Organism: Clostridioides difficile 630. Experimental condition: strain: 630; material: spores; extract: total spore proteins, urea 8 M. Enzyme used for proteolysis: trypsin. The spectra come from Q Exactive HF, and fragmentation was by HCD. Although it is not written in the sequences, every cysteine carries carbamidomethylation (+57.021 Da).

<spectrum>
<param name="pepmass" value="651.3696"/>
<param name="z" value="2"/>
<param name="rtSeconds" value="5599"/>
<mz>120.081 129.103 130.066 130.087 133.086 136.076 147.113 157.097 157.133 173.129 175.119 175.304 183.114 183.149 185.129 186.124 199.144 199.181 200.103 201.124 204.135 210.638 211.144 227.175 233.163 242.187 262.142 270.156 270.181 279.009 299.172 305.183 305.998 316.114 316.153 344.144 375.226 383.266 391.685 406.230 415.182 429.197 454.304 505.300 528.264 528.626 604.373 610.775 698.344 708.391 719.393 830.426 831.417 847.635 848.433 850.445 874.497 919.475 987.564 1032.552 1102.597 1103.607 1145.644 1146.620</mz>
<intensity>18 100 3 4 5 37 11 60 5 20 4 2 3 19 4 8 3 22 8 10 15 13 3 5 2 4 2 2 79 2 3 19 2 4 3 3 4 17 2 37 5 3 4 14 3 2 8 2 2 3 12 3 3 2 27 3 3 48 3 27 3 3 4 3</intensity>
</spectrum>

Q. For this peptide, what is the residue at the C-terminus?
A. Lysine (K).

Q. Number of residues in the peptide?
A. Residue count: 12.

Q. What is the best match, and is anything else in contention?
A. (carb)-IIIAEDVVTTGK
Conf.: fairly confident

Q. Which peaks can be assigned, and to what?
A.
147.113	y1
204.135	y2
305.183	y3
406.230	y4
505.300	y5
604.373	y6
719.393	y7
848.433	y8
919.475	y9
1032.552	y10
1145.644	y11
157.097	b1
270.181	b2
383.266	b3
454.304	b4
130.087	y1-NH3
186.124	y2-H2O
830.426	y8-H2O
831.417	y8-NH3
129.103	a1
242.187	a2
157.133	int. IA-CO
173.129	int. VT-CO
183.114	int. VT-H2O
185.129	int. IA
199.144	int. VV
199.181	int. II-CO
201.124	int. VT
227.175	int. II
316.114	int. AED
344.144	int. EDV
415.182	int. AEDV
429.197	int. IAED

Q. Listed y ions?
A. y1, y2, y3, y4, y5, y6, y7, y8, y9, y10 and y11.

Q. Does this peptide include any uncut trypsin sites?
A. Count: 0.

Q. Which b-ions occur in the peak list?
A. b1, b2, b3 and b4.

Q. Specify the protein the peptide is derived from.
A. Orotate phosphoribosyltransferase (pyrE, Q18CS5), residues 110 to 121.